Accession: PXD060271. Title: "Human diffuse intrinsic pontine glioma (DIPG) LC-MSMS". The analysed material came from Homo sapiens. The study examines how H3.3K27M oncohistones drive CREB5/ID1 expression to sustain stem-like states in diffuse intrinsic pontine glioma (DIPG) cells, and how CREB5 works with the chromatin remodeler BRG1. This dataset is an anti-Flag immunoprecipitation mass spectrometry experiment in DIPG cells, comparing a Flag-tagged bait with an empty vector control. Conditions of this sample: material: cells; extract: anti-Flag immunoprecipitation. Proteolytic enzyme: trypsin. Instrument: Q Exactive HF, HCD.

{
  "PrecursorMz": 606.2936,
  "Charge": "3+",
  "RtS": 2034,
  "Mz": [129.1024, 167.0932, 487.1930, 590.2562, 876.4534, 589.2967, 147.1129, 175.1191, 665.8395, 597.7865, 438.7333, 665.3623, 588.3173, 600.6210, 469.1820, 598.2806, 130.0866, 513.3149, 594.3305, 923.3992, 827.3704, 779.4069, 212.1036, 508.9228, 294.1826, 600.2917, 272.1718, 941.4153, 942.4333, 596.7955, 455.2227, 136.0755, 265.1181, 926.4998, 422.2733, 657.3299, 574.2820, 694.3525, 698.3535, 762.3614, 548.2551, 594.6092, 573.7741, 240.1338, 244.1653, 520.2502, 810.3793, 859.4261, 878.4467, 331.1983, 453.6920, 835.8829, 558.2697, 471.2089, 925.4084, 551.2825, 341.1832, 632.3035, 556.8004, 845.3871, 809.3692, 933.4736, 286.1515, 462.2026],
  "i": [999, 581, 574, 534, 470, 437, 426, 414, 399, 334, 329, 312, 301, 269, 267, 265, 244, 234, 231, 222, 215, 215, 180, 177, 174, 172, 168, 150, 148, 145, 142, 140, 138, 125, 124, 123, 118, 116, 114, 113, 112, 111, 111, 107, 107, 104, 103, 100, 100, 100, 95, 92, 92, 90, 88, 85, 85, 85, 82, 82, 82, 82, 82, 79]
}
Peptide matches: {"(+57.02)-EYHPDKNPNAGDKFK": 0.35, "EYH(+57.02)PDKNPNAGDKFK": 0.30, "E(+57.02)YHPDKNPNAGDKFK": 0.10}
The peaks do not settle the modification site.
Observed mass: 1815.859 Da
Peak assignments (best match):
129.1024 y(1)-18
487.1930 b(3)
876.4534 y(8)
147.1129 y(1)
665.8395 y(12)(2+)
438.7333 y(8)(2+)
665.3623 y(6)
600.6210 prec-17(3+)
469.1820 b(3)-18
130.0866 y(1)-17
594.3305 y(5)
923.3992 b(7)-18
827.3704 b(6)
779.4069 y(7)
212.1036 NP internal
294.1826 y(2)
600.2917 prec-18(3+)
941.4153 b(7)
455.2227 PDKN internal
136.0755 imm Y
422.2733 y(3)
657.3299 y(12)-17(2+)
762.3614 b(13)(2+)
859.4261 y(8)-17
835.8829 b(14)(2+)
471.2089 b(7)(2+)
551.2825 y(10)-17(2+)
341.1832 PDK internal
809.3692 b(6)-18
462.2026 b(7)-18(2+)